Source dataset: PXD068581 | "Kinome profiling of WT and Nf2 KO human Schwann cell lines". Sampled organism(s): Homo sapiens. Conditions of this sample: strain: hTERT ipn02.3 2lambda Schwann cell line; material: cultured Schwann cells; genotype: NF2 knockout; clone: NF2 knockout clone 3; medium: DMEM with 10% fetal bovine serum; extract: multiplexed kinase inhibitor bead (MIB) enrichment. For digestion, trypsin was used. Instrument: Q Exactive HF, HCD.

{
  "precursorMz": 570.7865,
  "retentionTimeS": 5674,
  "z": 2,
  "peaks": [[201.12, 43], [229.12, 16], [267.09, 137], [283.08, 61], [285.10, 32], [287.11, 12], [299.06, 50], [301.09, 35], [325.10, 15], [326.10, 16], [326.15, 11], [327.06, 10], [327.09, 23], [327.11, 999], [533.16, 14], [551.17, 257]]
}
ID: no peptide assigned